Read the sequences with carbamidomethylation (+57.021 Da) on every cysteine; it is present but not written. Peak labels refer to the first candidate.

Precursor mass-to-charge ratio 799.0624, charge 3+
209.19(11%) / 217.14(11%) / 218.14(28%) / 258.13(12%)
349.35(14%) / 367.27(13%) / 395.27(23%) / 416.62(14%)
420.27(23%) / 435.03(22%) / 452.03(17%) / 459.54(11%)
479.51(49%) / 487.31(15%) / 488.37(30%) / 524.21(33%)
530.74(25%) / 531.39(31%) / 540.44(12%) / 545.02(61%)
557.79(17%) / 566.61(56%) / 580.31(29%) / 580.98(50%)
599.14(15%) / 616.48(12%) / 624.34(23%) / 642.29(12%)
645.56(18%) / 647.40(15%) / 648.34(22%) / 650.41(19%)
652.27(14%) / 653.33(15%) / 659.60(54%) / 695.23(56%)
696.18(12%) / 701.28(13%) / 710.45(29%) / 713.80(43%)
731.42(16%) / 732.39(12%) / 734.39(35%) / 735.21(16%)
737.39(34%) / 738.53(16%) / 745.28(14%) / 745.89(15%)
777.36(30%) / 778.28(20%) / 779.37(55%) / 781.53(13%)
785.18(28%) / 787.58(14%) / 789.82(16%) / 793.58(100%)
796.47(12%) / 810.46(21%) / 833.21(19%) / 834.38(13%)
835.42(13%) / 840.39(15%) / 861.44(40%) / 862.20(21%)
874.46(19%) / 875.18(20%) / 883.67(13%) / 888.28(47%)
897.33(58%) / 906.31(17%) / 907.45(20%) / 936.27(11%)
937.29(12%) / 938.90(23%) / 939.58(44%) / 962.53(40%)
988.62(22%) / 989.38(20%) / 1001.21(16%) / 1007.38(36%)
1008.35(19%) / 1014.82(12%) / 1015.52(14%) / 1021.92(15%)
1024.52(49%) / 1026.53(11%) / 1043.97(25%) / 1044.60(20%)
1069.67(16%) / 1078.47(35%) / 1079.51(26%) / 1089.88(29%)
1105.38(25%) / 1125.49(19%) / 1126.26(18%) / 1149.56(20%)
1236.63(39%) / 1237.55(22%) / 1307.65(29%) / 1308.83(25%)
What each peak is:
ion	m/z
y2	218.14
b3	258.13
b4	395.27
y4	420.27
b8++	488.37
b5	524.21
b9++	545.02
b10++	580.31
y6	648.34
b12-H2O++	650.41
b12++ or b18+++	659.60
b13++	695.23
b14++	745.28
y7	777.36
y7 iso1	778.28
y15++	779.37
b16++	874.46
y8	906.31
b17++	938.90
b18++	988.62
y18++	1001.21
y9	1007.38
y9 iso1	1008.35
y19++	1069.67
y10	1078.47
y10 iso1	1079.51
b21++	1125.49
y11	1149.56
y12	1236.63
y12 iso1	1237.55
y13	1307.65
y13 iso1	1308.83
Plausible peptides: {"SVAHEWKHLASAATEEEVAMAK": "99%"}
Theoretical neutral mass: 2394.1638 Da
Mass error: +0.7 ppm
Bond coverage: 17 of 21
From protein: Cytochrome b-c1 complex subunit 1, mitochondrial (ucr-1, P98080)
Position in protein: 362-383
Taxon: Caenorhabditis elegans
Order not shown by the fragments: S1-A3, W6-K7, A19-M20

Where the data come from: The biological material was derived from Caenorhabditis elegans. Sample conditions: strain: N2; genotype: wild type; material: whole worms; time: young adult; extract: amyloid enrichment (water-recovered, NaCl-precipitated insoluble fraction). Proteins were cut into peptides with trypsin. Instrument = Orbitrap Fusion Lumos; fragmentation = HCD. Fragment m/z values are accurate only to about 0.5.